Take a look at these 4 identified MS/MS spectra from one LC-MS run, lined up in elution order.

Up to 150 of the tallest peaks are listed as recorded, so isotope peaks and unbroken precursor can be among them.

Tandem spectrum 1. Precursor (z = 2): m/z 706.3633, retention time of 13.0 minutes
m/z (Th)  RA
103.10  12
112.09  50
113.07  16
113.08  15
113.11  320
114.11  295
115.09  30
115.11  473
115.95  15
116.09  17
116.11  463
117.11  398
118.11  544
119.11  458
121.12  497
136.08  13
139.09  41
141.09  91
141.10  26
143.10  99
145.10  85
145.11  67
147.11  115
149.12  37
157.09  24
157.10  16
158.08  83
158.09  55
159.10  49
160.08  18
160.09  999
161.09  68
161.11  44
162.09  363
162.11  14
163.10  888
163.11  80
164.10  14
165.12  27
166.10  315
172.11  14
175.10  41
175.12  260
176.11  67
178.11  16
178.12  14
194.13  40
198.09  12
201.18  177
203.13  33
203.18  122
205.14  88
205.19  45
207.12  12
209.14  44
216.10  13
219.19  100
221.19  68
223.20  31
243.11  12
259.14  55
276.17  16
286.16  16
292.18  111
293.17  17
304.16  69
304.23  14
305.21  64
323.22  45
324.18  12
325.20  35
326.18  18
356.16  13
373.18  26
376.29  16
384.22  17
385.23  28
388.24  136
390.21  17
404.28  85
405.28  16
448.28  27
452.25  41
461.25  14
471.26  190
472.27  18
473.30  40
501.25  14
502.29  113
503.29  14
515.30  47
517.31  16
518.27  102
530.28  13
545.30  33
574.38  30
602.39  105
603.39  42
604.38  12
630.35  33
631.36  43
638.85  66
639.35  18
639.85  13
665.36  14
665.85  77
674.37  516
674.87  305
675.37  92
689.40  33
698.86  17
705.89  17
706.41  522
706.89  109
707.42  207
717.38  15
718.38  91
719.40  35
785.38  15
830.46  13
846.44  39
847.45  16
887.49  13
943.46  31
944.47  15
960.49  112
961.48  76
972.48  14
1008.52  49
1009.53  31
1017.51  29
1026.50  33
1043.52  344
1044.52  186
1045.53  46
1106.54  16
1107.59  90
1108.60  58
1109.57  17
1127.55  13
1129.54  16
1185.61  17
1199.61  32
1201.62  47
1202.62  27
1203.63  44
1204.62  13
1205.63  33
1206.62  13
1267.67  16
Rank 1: (+304.21)-M(+15.99)NQSIGANTR
Estimated confidence: fairly high, 90%
Next best: none
PTMs: an iTRAQ 8-plex tag on the N-terminus and oxidation on M1
Neutral mass: 1410.712 Da
Stretches of unproven order: none
Peaks accounted for: 175.12 y1 +R; 276.17 y2 +T; 390.21 y3 +N; 461.25 y4 +A; 518.27 y5 +G; 631.36 y6 +I; 718.38 y7 +S; 846.44 y8 +Q; 960.49 y9 +N; 452.25 b1 +(+304.21)-M(+15.99); 158.09 y1-NH3; 259.14 y2-NH3; 373.18 y3-NH3; 501.25 y5-NH3; 943.46 y9-NH3; 502.29 b2-CH4SO; 630.35 b3-CH4SO; 717.38 b4-CH4SO; 887.49 b6-CH4SO; 674.37 precursor-CH4SO++; 112.09 immonium R-NH3; 113.11 tag reporter; 114.11 tag reporter; 115.11 tag reporter; 116.11 tag reporter; 117.11 tag reporter; 118.11 tag reporter; 119.11 tag reporter; 121.12 tag reporter; 674.87 precursor-CH4SO++ isotope; 675.37 precursor-CH4SO++ 2nd isotope; 847.45 y8 isotope; 944.47 y9-NH3 isotope; 961.48 y9 isotope

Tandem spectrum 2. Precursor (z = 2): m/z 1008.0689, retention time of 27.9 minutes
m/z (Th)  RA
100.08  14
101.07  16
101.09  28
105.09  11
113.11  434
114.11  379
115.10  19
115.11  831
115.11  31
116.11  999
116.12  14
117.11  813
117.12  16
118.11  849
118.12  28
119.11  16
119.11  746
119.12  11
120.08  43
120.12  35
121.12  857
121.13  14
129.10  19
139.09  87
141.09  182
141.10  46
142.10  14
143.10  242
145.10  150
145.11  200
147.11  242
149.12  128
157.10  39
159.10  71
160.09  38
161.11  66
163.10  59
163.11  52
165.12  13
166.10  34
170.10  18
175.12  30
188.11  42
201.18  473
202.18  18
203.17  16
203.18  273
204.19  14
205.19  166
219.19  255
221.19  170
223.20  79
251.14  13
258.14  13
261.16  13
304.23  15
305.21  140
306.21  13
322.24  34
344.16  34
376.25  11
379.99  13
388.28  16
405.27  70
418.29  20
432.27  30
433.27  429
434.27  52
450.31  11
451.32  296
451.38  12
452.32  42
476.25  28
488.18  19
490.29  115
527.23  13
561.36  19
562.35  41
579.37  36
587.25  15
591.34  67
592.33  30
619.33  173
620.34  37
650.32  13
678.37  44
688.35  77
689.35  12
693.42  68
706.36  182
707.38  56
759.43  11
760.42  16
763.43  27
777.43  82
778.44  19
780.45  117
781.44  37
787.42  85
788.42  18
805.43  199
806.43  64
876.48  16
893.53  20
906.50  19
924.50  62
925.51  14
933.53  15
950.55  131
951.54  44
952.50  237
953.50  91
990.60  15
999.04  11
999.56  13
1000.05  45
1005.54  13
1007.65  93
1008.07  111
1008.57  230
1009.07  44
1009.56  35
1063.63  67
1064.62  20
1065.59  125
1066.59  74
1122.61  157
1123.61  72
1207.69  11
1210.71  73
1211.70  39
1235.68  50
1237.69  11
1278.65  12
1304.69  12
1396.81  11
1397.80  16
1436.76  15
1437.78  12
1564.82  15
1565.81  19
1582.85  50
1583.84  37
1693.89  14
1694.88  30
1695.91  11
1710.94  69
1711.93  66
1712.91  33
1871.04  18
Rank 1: (+304.21)-QGESVFLGISNQK(+304.21)
Estimated confidence: high, 99%
Next best: none
PTMs: an iTRAQ 8-plex tag on the N-terminus and an iTRAQ 8-plex tag on K13
Neutral mass: 2014.123 Da
Stretches of unproven order: none
Peaks accounted for: 451.32 y1 +K(+304.21); 579.37 y2 +Q; 693.42 y3 +N; 780.45 y4 +S; 893.53 y5 +I; 950.55 y6 +G; 1063.63 y7 +L; 1210.71 y8 +F; 1396.81 y10 +SV; 763.43 y11++ +E; 1582.85 y12 +G; 433.27 b1 +(+304.21)-Q; 490.29 b2 +G; 619.33 b3 +E; 706.36 b4 +S; 805.43 b5 +V; 952.50 b6 +F; 1065.59 b7 +L; 1122.61 b8 +G; 1235.68 b9 +I; 1436.76 b11 +SN; 1564.82 b12 +Q; 561.36 y2-H2O; 562.35 y2-NH3; 933.53 y6-NH3; 688.35 b4-H2O; 787.42 b5-H2O; 1304.69 b10-H2O; 405.27 a1; 591.34 a3; 678.37 a4; 924.50 a6; 1207.69 a9; 999.56 precursor-NH3++; 258.14 int GIS; 261.16 int FL; 101.07 immonium Q; 305.21 intact tag; 113.11 tag reporter; 114.11 tag reporter; 115.11 tag reporter; 115.11 tag reporter; 116.11 tag reporter; 116.12 tag reporter; 117.11 tag reporter; 117.12 tag reporter; 118.11 tag reporter; 118.12 tag reporter; 119.11 tag reporter; 119.11 tag reporter; 119.12 tag reporter; 120.12 tag reporter; 121.12 tag reporter; 434.27 b1 isotope; 452.32 y1 isotope; 592.33 a3 isotope; 620.34 b3 isotope; 689.35 b4-H2O isotope; 806.43 b5 isotope; 925.51 a6 isotope; 953.50 b6 isotope; 1066.59 b7 isotope; 1123.61 b8 isotope; 1437.78 b11 isotope; 1565.81 b12 isotope; 1583.84 y12 isotope

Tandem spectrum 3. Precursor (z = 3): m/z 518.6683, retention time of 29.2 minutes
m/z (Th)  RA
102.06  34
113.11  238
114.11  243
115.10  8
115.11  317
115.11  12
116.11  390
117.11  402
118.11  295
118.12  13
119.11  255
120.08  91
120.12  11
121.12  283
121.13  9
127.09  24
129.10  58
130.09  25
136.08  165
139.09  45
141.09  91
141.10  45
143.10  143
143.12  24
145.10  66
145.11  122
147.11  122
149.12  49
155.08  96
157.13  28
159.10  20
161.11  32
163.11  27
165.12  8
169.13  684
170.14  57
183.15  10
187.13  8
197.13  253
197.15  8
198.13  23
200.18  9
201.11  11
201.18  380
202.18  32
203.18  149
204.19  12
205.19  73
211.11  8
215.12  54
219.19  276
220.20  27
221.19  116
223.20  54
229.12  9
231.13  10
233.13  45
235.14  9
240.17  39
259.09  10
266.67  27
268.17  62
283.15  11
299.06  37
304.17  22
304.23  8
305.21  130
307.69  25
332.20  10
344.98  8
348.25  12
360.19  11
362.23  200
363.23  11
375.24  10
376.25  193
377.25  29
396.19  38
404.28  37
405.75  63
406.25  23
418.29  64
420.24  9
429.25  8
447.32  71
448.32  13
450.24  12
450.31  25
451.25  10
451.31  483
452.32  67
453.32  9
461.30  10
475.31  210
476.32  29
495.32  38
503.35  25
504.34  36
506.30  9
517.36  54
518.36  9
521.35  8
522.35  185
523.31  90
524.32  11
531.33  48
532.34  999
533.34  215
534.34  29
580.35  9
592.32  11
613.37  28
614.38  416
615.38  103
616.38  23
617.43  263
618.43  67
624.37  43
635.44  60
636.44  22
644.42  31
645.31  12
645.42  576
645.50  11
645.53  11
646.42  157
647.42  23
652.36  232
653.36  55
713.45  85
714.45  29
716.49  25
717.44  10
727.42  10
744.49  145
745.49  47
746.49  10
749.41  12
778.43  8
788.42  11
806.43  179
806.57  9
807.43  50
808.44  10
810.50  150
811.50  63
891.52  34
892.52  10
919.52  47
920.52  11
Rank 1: (+304.21)-GLGIVPVYK(+304.21)
Estimated confidence: high, 99%
Next best: none
PTMs: an iTRAQ 8-plex tag on the N-terminus and an iTRAQ 8-plex tag on K9
Neutral mass: 1552.983 Da
Stretches of unproven order: none
Peaks accounted for: 451.31 y1 +K(+304.21); 614.38 y2 +Y; 307.69 y2++; 713.45 y3 +V; 810.50 y4 +P; 405.75 y4++; 362.23 b1 +(+304.21)-G; 475.31 b2 +L; 532.34 b3 +G; 645.42 b4 +I; 744.49 b5 +V; 447.32 a2; 504.34 a3; 617.43 a4; 716.49 a5; 169.13 int VP-CO; 197.13 int VP; 360.19 int PVY; 136.08 immonium Y; 305.21 intact tag; 113.11 tag reporter; 114.11 tag reporter; 115.11 tag reporter; 115.11 tag reporter; 116.11 tag reporter; 117.11 tag reporter; 118.11 tag reporter; 118.12 tag reporter; 119.11 tag reporter; 120.12 tag reporter; 121.12 tag reporter; 170.14 int VP-CO isotope; 198.13 int VP isotope; 363.23 b1 isotope; 406.25 y4++ isotope; 448.32 a2 isotope; 452.32 y1 isotope; 453.32 y1 2nd isotope; 476.32 b2 isotope; 533.34 b3 isotope; 534.34 b3 2nd isotope; 615.38 y2 isotope; 616.38 y2 2nd isotope; 618.43 a4 isotope; 646.42 b4 isotope; 647.42 b4 2nd isotope; 714.45 y3 isotope; 745.49 b5 isotope; 746.49 b5 2nd isotope; 811.50 y4 isotope

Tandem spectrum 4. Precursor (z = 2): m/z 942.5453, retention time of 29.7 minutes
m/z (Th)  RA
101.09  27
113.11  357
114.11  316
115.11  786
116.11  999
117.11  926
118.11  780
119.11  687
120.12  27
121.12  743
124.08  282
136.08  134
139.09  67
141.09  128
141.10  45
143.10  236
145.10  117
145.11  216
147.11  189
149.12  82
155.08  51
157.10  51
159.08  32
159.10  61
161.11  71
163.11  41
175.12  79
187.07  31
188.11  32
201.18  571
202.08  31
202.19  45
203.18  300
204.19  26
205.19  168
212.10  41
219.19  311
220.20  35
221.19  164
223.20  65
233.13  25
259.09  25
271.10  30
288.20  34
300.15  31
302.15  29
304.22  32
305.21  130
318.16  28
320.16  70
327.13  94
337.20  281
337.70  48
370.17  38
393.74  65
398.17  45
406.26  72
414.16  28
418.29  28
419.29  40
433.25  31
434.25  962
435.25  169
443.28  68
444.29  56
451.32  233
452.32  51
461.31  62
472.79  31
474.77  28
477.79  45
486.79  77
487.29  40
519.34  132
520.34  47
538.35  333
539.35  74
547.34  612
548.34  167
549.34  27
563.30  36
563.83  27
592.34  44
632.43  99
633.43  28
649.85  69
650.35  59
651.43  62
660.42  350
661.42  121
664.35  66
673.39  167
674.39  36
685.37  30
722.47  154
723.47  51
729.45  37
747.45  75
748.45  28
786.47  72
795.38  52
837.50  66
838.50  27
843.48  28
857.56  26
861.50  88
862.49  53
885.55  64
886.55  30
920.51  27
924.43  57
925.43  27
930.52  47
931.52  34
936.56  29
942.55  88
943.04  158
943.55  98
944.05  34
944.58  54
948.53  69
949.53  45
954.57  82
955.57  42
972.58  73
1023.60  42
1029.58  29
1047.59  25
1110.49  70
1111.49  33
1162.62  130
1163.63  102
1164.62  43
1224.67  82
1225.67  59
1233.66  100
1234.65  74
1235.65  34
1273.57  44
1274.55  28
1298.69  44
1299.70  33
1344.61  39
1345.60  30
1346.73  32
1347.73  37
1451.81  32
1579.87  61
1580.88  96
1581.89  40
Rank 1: (+304.21)-ELISNSVDAISK(+304.21)
Estimated confidence: high, 99%
Next best: none
PTMs: an iTRAQ 8-plex tag on the N-terminus and an iTRAQ 8-plex tag on K12
Neutral mass: 1883.076 Da
Stretches of unproven order: none
Peaks accounted for: 451.32 y1 +K(+304.21); 538.35 y2 +S; 651.43 y3 +I; 722.47 y4 +A; 837.50 y5 +D; 936.56 y6 +V; 1023.60 y7 +S; 1224.67 y9 +SN; 434.25 b1 +(+304.21)-E; 547.34 b2 +L; 660.42 b3 +I; 747.45 b4 +S; 861.50 b5 +N; 948.53 b6 +S; 1047.59 b7 +V; 1162.62 b8 +D; 1233.66 b9 +A; 1346.73 b10 +I; 520.34 y2-H2O; 729.45 b4-H2O; 843.48 b5-H2O; 930.52 b6-H2O; 1029.58 b7-H2O; 406.26 a1; 519.34 a2; 632.43 a3; 942.55 precursor++; 305.21 intact tag; 113.11 tag reporter; 114.11 tag reporter; 115.11 tag reporter; 116.11 tag reporter; 117.11 tag reporter; 118.11 tag reporter; 119.11 tag reporter; 120.12 tag reporter; 121.12 tag reporter; 435.25 b1 isotope; 452.32 y1 isotope; 539.35 y2 isotope; 548.34 b2 isotope; 549.34 b2 2nd isotope; 633.43 a3 isotope; 661.42 b3 isotope; 723.47 y4 isotope; 748.45 b4 isotope; 838.50 y5 isotope; 862.49 b5 isotope; 931.52 b6-H2O isotope; 943.04 precursor++ isotope; 943.55 precursor++ 2nd isotope; 944.05 precursor++ 3rd isotope; 949.53 b6 isotope; 1163.63 b8 isotope; 1164.62 b8 2nd isotope; 1225.67 y9 isotope; 1234.65 b9 isotope; 1235.65 b9 2nd isotope; 1347.73 b10 isotope

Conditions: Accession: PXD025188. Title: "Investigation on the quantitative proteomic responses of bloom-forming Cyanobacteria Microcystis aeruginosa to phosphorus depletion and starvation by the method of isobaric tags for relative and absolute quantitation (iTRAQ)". The sample comes from Microcystis aeruginosa. Conditions of this sample: strain: FACHB-905; material: cells; medium: BG-11 with varied phosphorus; time: 7 days; mixed conditions: phosphorus 5.4 mg/L (2 replicates), 0.054 mg/L (3 replicates), 0 mg/L (3 replicates); fraction: SCX fraction 6. Proteins were cut into peptides with trypsin. For these measurements the instrument was Q Exactive HF and fragmentation was done by HCD.